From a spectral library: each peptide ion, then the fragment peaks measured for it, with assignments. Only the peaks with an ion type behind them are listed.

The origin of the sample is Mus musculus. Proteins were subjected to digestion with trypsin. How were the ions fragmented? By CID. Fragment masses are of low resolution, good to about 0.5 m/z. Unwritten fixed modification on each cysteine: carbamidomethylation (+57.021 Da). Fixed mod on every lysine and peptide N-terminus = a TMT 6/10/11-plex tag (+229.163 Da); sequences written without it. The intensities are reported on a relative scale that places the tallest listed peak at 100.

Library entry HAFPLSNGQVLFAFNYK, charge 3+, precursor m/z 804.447
376.2|20 <y1>
539.1|28 <y2>
540.2|12 <y2+i>
591.1|16 <b9²⁺>
641.1|83 <b10²⁺>
653.1|20 <y3>
697.8|50 <b11²⁺>
771.0|100 <b12²⁺>
798.5|19 <parent-H2O³⁺>
800.3|24 <y4>
879.9|33 <b14²⁺>
937.4|41 <b15²⁺>
1018.7|49 <b16²⁺>
Probability correct: 0.99

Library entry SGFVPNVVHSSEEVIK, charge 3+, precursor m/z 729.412
376.3|37 <y1>
377.3|6 <y1+i>
465.9|11 <b7²⁺>
489.3|61 <y2>
490.2|8 <y2+i>
579.4|63 <y8²⁺>
583.9|68 <b9²⁺>
588.3|25 <y3>
589.2|6 <y3+i>
620.1|33 <b4>
621.0|5 <b4+i>
627.3|43 <b10²⁺>
628.7|13 <y9²⁺>
661.9|27 <b11-H2O²⁺>
717.4|73 <y4>
718.6|6 <y4+i>
723.5|98 <parent-H2O³⁺>
735.4|19 <y11²⁺ or b12²⁺>
799.9|73 <b13²⁺>
831.3|11 <b6>
832.3|4 <b6+i>
846.7|22 <y5>
849.4|100 <b14²⁺>
906.0|54 <b15²⁺>
930.3|26 <b7>
933.3|32 <y6>
934.4|8 <y6+i>
1020.5|59 <y7>
1029.4|60 <b8>
1030.4|16 <b8+i>
1157.8|21 <y8>
Probability correct: 0.99

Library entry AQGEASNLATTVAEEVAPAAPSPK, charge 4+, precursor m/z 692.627
329.2|27 <y4²⁺>
376.2|6 <y1>
448.8|67 <y7²⁺>
473.2|19 <y2>
474.2|6 <y2+i>
484.3|41 <y8²⁺>
533.9|19 <y9²⁺>
560.2|5 <y3>
598.3|16 <y10²⁺ or b4-NH3>
657.2|76 <y4>
658.2|22 <y4+i>
668.2|9 <b5-H2O>
669.2|11 <b5-NH3>
677.7|100 <b12-H2O²⁺>
686.9|9 <b12²⁺>
722.4|34 <b13²⁺>
786.7|17 <b14²⁺>
848.9|8 <y15²⁺>
884.3|13 <y16²⁺>
896.2|16 <y7>
901.0|54 <b16²⁺>
927.3|11 <b17-H2O²⁺>
936.9|60 <b17²⁺>
1020.5|5 <b19²⁺>
1056.0|21 <b20²⁺>
Probability correct: 0.99